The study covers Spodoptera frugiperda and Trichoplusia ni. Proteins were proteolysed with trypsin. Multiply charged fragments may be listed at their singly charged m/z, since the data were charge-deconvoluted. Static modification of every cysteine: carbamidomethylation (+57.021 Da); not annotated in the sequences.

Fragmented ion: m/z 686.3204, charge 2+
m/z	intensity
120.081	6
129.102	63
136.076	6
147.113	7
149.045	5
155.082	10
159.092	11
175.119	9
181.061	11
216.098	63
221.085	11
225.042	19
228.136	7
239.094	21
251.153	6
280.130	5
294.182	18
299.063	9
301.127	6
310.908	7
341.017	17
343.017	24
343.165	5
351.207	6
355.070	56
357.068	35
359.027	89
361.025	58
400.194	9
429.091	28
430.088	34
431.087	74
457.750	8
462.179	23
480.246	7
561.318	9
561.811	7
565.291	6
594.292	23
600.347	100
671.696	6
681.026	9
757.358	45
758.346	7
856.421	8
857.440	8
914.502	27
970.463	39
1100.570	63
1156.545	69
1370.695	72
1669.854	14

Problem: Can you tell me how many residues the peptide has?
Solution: It has 11 residues.

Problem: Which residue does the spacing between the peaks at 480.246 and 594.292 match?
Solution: The gap is 114.046, which matches asparagine (N), residue mass 114.043.

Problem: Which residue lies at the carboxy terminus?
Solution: Lysine, written K.

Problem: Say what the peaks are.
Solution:
1156.55 y9
129.10 y1-H2O
216.10 b2
757.36 y6
970.46 y8
594.29 y5
294.18 y2
159.09 immonium W
856.42 y7
480.25 y4
147.11 y1
120.08 immonium F
136.08 immonium Y

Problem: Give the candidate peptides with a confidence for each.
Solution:
  SQWNVYNGEFK, 99%

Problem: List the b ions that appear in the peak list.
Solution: b2.

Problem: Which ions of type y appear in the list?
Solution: y1, y2, y4, y5, y6, y7, y8 and y9.